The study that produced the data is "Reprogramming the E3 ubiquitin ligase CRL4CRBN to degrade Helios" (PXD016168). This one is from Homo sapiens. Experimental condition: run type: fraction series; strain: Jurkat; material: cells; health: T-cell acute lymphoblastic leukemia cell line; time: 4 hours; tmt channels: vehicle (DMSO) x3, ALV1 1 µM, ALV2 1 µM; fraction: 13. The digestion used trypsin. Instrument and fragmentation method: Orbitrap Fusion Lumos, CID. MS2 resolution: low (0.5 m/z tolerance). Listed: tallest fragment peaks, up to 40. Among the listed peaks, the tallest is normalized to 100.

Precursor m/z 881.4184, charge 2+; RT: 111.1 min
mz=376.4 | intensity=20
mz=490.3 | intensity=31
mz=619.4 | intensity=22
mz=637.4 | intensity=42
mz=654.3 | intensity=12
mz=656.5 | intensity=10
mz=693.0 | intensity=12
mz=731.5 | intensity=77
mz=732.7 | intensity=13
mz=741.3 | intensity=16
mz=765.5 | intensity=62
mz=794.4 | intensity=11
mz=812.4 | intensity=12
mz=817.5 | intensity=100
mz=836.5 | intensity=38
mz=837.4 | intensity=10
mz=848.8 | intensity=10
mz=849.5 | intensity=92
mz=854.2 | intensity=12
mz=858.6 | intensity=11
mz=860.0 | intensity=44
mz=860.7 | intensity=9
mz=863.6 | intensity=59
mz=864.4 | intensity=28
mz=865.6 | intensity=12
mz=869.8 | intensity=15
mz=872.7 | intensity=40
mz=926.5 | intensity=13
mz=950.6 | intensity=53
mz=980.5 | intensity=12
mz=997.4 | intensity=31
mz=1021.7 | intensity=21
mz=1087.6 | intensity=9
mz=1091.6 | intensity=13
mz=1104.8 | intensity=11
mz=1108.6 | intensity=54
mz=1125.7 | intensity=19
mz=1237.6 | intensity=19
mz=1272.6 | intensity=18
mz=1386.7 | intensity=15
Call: DFDFESANAQFNK(+229.16)
Certainty: near certain, 99%
PTMs: a TMT 6/10/11-plex tag on K13; Monoisotopic mass: 1760.8209 Da; Mass error: +0.8 ppm; Explained intensity: 52%; Bonds covered: 10 of 12; Taxon: Homo sapiens; Order taken from the database: D1-D3
Assigned peaks:
ion	m/z
y1	376.4
y2	490.3
y3	637.4
y4	765.5
y5	836.5
y6	950.6
y7	1021.7
y8	1108.6
y9	1237.6
y10(2+)	693.0
b5	654.3
b6	741.3
b7	812.4
b8	926.5
b9	997.4
b11	1272.6
b12	1386.7
y8-NH3	1091.6
b7-H2O	794.4
b9-NH3	980.5
y3-H2O or y9(2+)	619.4
prec-H2O(2+)	872.7
y5 M+1	837.4